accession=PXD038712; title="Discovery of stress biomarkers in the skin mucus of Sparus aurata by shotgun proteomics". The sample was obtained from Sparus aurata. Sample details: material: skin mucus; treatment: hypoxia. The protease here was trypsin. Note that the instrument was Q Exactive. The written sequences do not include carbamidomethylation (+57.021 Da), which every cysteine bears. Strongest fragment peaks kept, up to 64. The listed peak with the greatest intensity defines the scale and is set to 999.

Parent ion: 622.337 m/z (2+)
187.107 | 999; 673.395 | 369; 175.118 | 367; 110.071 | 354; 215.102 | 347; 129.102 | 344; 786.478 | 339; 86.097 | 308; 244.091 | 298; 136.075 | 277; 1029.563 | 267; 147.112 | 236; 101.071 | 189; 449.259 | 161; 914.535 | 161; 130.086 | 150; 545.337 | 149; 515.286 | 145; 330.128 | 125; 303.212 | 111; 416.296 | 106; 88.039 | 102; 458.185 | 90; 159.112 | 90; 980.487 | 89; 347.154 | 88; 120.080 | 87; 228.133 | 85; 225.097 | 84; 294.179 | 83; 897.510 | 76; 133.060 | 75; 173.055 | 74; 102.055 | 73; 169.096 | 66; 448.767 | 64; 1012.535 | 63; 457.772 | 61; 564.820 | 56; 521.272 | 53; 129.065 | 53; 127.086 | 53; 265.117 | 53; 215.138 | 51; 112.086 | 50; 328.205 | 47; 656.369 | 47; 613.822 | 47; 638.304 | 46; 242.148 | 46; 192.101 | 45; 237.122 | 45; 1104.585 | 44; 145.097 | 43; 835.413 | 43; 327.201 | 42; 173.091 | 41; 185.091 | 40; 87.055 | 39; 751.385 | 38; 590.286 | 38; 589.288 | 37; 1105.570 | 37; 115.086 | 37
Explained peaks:
* 86.097 = immonium L/I
* 88.039 = a1
* 101.071 = immonium Q
* 102.055 = immonium E
* 112.086 = immonium R-NH3
* 175.118 = y1
* 187.107 = a2
* 215.102 = b2
* 242.148 = internal-QL
* 244.091 = internal-DQ
* 303.212 = y2
* 330.128 = b3
* 416.296 = y3
* 448.767 = y7-H2O++
* 449.259 = y7-NH3++
* 457.772 = y7++
* 458.185 = b4
* 515.286 = y8++
* 545.337 = y4
* 564.820 = y9++
* 613.822 = p-NH3++
* 656.369 = y5-NH3
* 673.395 = y5
* 786.478 = y6
* 897.510 = y7-NH3
* 914.535 = y7
* 1012.535 = y8-NH3
* 1029.563 = y8
Potential peptides: {"DVDQLQEIKR": "secure"}
Modified residues: none
Explained intensity: 63%
Cleavages seen: 9 of 9
Source protein: Argininosuccinate lyase (ASL, A0A671W5Y1)
Order not fixed by the main ion series: none